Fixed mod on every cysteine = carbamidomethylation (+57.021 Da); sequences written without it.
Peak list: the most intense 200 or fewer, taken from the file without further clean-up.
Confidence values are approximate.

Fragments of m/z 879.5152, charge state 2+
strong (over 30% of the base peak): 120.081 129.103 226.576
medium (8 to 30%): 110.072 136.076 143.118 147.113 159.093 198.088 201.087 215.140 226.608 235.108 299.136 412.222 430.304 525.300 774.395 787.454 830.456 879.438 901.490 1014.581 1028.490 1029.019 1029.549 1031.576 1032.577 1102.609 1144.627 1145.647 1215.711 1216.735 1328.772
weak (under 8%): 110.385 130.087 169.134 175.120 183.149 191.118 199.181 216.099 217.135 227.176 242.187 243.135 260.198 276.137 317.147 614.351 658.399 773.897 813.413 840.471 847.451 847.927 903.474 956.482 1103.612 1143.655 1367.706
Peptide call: GSATIILAMLEEVGILK
How sure: 0.99
Modified residues: none; Elemental formula: C79H140N18O24S; Bond coverage: 10 of 16; Observed mass: 1757.016 Da; Residues the ladder does not order: G1-A3, M9-L10, E11-V13, G14-I15
Fragment matches: 129.103 [y1-H2O]; 130.087 [y1-NH3]; 147.113 [y1]; 198.088 [b3-H2O]; 216.099 [b3]; 242.187 [y2-H2O]; 260.198 [y2]; 299.136 [b4-H2O]; 317.147 [b4]; 412.222 [b5-H2O]; 430.304 [y4]; 525.300 [b6-H2O]; 787.454 [y7]; 840.471 [b9-H2O]; 1031.576 [y9]; 1032.577 [y9 iso1]; 1102.609 [y10]; 1103.612 [y10 iso1]; 1215.711 [y11]; 1328.772 [y12]; 1367.706 [b14-H2O]

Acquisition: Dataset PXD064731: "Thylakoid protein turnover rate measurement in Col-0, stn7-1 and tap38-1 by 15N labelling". Sample: Arabidopsis thaliana. Thylakoid proteins reduced (TCEP), alkylated (iodoacetamide), trypsin in-solution digest, C18 desalting; nano-LC (Ultimate 3000, PepMap C18) on Orbitrap Exploris 240 with a long acetonitrile gradient; 15N metabolic labelling for turnover. Sample conditions: strain: Col-0; genotype: wild type; treatment: 15N metabolic labelling. Proteolysis: trypsin. Spectra were acquired by HCD fragmentation; the instrument was Orbitrap Exploris 240.